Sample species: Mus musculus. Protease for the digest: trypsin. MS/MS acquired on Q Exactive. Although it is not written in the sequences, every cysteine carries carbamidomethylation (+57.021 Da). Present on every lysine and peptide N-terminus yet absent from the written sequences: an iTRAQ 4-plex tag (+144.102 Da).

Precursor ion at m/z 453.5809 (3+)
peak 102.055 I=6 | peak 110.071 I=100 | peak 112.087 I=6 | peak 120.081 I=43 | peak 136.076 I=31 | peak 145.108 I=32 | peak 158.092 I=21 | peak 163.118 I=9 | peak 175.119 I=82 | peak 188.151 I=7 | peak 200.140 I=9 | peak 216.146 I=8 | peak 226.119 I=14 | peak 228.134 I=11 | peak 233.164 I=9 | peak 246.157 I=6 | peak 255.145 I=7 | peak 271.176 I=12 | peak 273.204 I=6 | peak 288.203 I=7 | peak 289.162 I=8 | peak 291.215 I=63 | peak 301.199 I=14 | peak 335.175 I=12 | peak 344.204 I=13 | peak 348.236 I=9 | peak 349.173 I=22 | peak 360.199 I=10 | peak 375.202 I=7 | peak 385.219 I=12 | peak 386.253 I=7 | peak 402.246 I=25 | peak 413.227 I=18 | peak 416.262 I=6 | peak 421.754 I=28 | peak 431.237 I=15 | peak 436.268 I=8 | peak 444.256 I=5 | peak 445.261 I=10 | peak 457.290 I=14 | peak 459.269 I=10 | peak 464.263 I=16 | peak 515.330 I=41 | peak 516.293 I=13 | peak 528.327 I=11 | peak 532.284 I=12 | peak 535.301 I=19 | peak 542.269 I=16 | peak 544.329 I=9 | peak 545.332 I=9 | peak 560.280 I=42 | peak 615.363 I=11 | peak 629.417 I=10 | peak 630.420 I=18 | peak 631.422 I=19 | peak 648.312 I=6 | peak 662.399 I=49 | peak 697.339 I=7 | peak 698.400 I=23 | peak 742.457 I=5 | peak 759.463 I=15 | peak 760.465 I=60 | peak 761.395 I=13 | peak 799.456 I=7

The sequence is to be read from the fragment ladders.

From precursor m/z 453.5809 and charge 3+, the neutral mass comes to 1357.721 Da.

Series: y; read from: C-terminus; start: water plus a proton (19.018):
y1 175.119: +156.101 = R
y2 288.203: +113.084 = L/I
y3 402.246: +114.043 = N
y4 515.330: +113.084 = L/I
y5 662.399: +147.069 = F
y6 799.456: +137.057 = H
Subtract the last y ion from the whole peptide (MH+): 559.27 = a stretch of undetermined residues

b series, read from the N-terminus, starting from a proton (1.007):
b1 216.146: +215.139 = A with the terminal +144.10
b2 344.204: +128.058 = Q
b3 431.237: +87.033 = S
b4 560.280: +129.043 = E
b5 697.339: +137.059 = H

Peptide matched to the spectrum: AQSEHFINLR, computed mass 1357.722 Da. Note that the steps do not separate L from I.

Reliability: high
Ion assignments: 102.055: immonium E, 110.071: immonium H, 112.087: immonium R-NH3, 120.081: immonium F, 145.108: tag ion, 158.092: y1-NH3, 175.119: y1, 188.151: a1, 200.140: int IN-CO, 216.146: b1, 228.134: int IN, 271.176: y2-NH3, 288.203: y2, 344.204: b2, 349.173: b5^2, 375.202: int FIN, 385.219: y3-NH3, 402.246: y3, 413.227: b3-H2O, 431.237: b3, 515.330: y4, 532.284: a4, 542.269: b4-H2O, 560.280: b4, 662.399: y5, 697.339: b5, 799.456: y6